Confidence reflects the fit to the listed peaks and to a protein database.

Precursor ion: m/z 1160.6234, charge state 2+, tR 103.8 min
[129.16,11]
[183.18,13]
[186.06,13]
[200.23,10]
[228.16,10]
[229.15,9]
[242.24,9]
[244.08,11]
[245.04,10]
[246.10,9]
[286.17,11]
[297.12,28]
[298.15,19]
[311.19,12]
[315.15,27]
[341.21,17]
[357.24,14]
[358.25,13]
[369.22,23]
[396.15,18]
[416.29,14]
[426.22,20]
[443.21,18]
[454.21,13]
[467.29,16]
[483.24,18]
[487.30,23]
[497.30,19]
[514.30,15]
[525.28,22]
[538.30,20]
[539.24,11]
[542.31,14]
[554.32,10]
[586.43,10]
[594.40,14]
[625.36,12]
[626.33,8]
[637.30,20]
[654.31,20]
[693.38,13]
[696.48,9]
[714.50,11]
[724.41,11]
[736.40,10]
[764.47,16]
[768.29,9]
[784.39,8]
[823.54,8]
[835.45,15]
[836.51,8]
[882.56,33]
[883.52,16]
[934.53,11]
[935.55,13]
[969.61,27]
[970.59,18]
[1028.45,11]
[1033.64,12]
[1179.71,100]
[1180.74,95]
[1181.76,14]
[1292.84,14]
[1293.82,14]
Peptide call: ANEAGVELDELPISPAQVAAVVK
Probability: 99%
Modified residues: none
Bond coverage: 13 of 22
Observed mass: 2319.232 Da
Order taken from the database: A1-N2, A4-G5, E7-L8, D9-E10, P12-I13, P15-A16, A20-K23
Peak labels:
129.16 y1-H2O
186.06 b2
228.16 y2-H2O
297.12 b3-H2O
315.15 b3
369.22 b4-NH3
416.29 y4
426.22 b5-NH3
443.21 b5
487.30 y5
514.30 a6
525.28 b6-NH3
542.31 b6
586.43 y6
654.31 b7-NH3
696.48 y7-H2O
714.50 y7
784.39 b8
882.56 y9
883.52 y9 isotope
969.61 y10
970.59 y10 isotope
1028.45 b10
1179.71 y12
1292.84 y13

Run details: Organism(s): Mycolicibacterium smegmatis. The protease used was trypsin. MS/MS acquired on Orbitrap Fusion. Expect fragment mass errors of up to 0.5 m/z.